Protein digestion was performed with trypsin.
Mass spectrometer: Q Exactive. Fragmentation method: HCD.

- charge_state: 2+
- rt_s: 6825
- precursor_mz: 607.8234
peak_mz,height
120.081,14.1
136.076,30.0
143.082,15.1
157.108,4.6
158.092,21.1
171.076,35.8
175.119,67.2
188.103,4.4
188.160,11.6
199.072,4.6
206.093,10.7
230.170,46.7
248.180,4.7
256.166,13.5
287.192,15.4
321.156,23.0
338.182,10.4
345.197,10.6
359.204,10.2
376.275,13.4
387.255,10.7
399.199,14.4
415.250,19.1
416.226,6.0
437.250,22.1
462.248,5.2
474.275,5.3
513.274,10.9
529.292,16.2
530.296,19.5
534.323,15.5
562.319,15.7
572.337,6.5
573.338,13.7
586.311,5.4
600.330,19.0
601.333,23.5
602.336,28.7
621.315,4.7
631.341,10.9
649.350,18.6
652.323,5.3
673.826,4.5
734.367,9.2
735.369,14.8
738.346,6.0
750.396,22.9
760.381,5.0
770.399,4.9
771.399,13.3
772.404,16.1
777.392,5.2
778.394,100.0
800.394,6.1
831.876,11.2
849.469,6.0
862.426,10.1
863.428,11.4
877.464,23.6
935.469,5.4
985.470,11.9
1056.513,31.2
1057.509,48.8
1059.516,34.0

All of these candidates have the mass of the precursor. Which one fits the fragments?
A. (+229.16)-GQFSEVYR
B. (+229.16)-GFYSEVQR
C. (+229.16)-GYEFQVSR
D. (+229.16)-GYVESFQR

Selected: A, (+229.16)-GQFSEVYR.

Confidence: near certain, 99%
What each peak is: immonium F 120.081; immonium Y 136.076; y1-H2O 157.108; y1-NH3 158.092; y1 175.119; whole tag 230.170; b1 287.192; y2-NH3 321.156; y2 338.182; a2 387.255; b2 415.250; y3 437.250; a3 534.323; b3 562.319; b4-H2O 631.341; b4 649.350; a5 750.396; b5-H2O 760.381; b5 778.394; y6 800.394; a6 849.469; b6 877.464